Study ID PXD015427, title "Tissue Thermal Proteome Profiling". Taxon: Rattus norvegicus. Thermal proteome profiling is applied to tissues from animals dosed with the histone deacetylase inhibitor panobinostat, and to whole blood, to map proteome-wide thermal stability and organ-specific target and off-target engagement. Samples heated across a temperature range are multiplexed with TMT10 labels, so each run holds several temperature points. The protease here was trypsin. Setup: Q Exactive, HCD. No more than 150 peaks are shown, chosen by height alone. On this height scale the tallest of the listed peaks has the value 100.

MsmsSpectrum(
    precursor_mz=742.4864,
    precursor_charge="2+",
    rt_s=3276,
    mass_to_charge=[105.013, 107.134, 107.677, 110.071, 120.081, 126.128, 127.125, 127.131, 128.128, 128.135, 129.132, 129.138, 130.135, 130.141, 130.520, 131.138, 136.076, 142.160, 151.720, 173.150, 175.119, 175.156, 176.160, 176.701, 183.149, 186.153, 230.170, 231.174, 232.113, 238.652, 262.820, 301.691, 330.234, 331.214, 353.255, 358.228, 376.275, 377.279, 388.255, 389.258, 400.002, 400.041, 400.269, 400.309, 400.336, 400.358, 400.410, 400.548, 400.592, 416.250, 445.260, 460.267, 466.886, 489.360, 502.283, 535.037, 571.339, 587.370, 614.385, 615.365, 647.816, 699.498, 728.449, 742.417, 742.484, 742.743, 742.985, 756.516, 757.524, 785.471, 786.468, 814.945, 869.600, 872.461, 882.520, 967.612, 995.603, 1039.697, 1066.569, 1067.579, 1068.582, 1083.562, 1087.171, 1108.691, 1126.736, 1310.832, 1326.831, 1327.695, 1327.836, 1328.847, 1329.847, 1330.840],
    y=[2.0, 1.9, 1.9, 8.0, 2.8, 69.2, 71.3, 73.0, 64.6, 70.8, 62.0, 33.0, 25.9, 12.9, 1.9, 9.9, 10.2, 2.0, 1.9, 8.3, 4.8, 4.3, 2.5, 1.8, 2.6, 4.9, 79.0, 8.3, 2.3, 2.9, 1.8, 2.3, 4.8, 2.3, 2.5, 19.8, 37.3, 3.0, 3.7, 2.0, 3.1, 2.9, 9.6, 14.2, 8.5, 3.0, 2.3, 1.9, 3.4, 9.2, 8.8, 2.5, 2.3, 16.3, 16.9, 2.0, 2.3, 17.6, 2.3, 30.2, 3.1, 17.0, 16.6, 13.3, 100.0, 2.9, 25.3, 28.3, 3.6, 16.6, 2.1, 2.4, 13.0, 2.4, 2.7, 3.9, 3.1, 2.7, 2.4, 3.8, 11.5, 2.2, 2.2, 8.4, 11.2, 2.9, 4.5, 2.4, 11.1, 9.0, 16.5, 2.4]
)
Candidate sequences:
1. [+229.1629]-QSGILGPIIK[+229.1629]	99%
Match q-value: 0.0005
From protein: Coagulation factor V (F5, A0A0G2K3W2)
Residues: 486-495
Protein's organism: Rattus norvegicus
Residues the ladder does not order: none
Explained peaks:
742.484  prec^2+
230.170  whole tag
127.131  reporter
127.125  reporter
128.135  reporter
126.128  reporter
128.128  reporter
129.132  reporter
376.275  y1
129.138  reporter
615.365  b4
756.516  y5
130.135  reporter
742.985  prec^2+ isotope
358.228  b1
587.370  a4
699.498  y4
502.283  b3
785.471  b6
728.449  b5
489.360  y2
869.600  y6
130.141  reporter
1126.736  y9
131.138  reporter
445.260  b2
1108.691  b9
231.174  whole tag isotope
330.234  a1
967.612  a8
757.524  y5 isotope
995.603  b8
377.279  y1 isotope
882.520  b7
1039.697  y8
786.468  b6 isotope